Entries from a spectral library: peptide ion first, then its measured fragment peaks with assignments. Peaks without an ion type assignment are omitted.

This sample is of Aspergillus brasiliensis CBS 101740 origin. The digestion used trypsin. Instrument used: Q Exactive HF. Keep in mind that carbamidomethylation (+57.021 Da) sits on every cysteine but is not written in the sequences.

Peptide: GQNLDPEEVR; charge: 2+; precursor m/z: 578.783
(86.097 0.123) (L/I immonium)
(169.061 0.269) (b2-NH3)
(175.119 0.143) (y1)
(186.087 0.461) (b2)
(200.139 0.075) (internal-NL-CO)
(228.134 0.096) (internal-NL)
(274.187 0.135) (y2)
(283.104 0.095) (b3-NH3)
(300.129 0.173) (b3)
(385.220 0.076) (y3-H2O)
(629.325 1.000) (y5)
(744.353 0.294) (y6)
(857.430 0.110) (y7)
(971.475 0.239) (y8)
Posterior probability: 99%

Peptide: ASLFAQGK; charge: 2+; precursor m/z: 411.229
(60.045 0.043) (S immonium)
(84.081 0.181) (K-NH3 immonium)
(86.097 1.000) (L/I immonium)
(101.071 0.110) (Q immonium)
(120.081 0.333) (F immonium)
(129.102 0.216) (y1-H2O)
(131.081 0.302) (a2)
(147.113 0.090) (y1)
(159.077 0.183) (b2)
(204.134 0.248) (y2)
(233.164 0.179) (internal-LF-CO)
(254.149 0.151) (b3-H2O)
(261.159 0.076) (internal-LF)
(314.183 0.123) (y3-H2O)
(315.167 0.157) (y3-NH3)
(332.192 0.164) (y3)
(403.229 0.370) (y4)
(550.299 0.521) (y5)
(663.379 0.079) (y6)
Posterior probability: 99%

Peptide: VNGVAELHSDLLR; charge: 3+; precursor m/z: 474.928
(110.071 0.530) (H immonium)
(129.102 0.724) (internal-GV-CO)
(157.097 0.382) (internal-GV)
(158.092 0.113) (y1-NH3)
(172.071 0.532) (internal-NG)
(175.118 0.507) (y1)
(186.124 0.144) (a2)
(197.091 0.312) (b2-NH3)
(201.086 0.348) (internal-AE)
(214.118 0.240) (b2)
(228.134 0.184) (internal-GVA)
(251.150 0.162) (internal-LH)
(271.140 0.420) (b3)
(370.704 0.692) (y6^2)
(401.286 0.399) (y3)
(427.245 0.237) (y7^2)
(527.286 0.637) (y9^2)
(603.342 1.000) (y5)
(605.332 0.213) (y11^2)
(653.838 0.166) (y12-NH3^2)
(740.404 0.959) (y6)
(853.493 0.596) (y7)
(982.522 0.273) (y8)
(1053.567 0.469) (y9)
Posterior probability: 99%

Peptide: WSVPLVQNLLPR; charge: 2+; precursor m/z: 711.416
(159.092 0.183) (W immonium)
(175.118 0.064) (y1)
(183.149 0.166) (internal-PL-CO)
(211.143 0.150) (internal-PL)
(256.107 0.356) (b2-H2O)
(272.171 0.146) (y2)
(274.118 0.127) (b2)
(310.212 0.055) (internal-VPL)
(355.177 0.151) (b3-H2O)
(385.253 0.083) (y3)
(498.339 0.035) (y4)
(525.324 0.188) (y9^2)
(552.314 0.030) (internal-PLVQN)
(574.865 0.030) (y10^2)
(612.375 0.082) (y5)
(740.439 0.200) (y6)
(839.508 0.219) (y7)
(952.588 0.111) (y8)
(1049.645 1.000) (y9)
(1148.714 0.068) (y10)
(1235.725 0.066) (y11)
Posterior probability: 99%

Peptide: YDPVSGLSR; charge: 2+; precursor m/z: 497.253
(70.066 0.614) (P immonium)
(72.081 0.132) (V immonium)
(86.097 0.993) (L/I immonium)
(136.075 0.588) (Y immonium)
(169.133 0.758) (internal-PV-CO)
(173.128 0.174) (internal-LS-CO)
(175.118 0.155) (y1)
(185.091 0.071) (internal-DP-CO)
(197.127 0.290) (internal-PV)
(201.122 0.103) (internal-LS)
(213.086 0.096) (internal-DP)
(245.124 0.065) (y2-NH3)
(251.100 0.211) (a2)
(279.096 0.097) (b2)
(284.159 0.058) (internal-PVS)
(358.207 0.445) (y7^2)
(432.254 0.134) (y4)
(519.287 1.000) (y5)
(618.353 0.293) (y6)
(715.410 0.561) (y7)
Posterior probability: 99%